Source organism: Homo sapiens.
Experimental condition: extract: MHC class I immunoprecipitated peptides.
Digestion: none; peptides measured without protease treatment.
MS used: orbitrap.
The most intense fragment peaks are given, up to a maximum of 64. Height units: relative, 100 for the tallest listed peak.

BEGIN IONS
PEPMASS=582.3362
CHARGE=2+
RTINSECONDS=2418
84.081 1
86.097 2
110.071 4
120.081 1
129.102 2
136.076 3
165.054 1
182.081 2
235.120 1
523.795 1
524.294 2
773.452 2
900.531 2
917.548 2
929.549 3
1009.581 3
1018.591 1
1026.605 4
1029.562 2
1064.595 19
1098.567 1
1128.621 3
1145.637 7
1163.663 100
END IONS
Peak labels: [(773.452, "y(7)"), (929.549, "y(8) +R"), (1026.605, "y(9) +P"), (235.120, "b(2) +HP"), (917.548, "b(8)"), (523.795, "b(9)++ +E"), (1009.581, "y(9)-NH3"), (900.531, "b(8)-NH3"), (1029.562, "b(9)-NH3"), (1163.663, "prec"), (86.097, "Imm-L/I"), (110.071, "Imm-H")]
Likeliest peptide: HPRGSILREV [secure, 99%]
Elemental formula: C50H86N18O14
Calculated monoisotopic mass: 1162.6571 Da
Mass error: +0.7 ppm
Bonds covered: 5 of 9
Protein: WD repeat-containing protein 11 (WDR11, Q9BZH6)
Location: 441-450
Order not fixed by the main ion series: G4-R8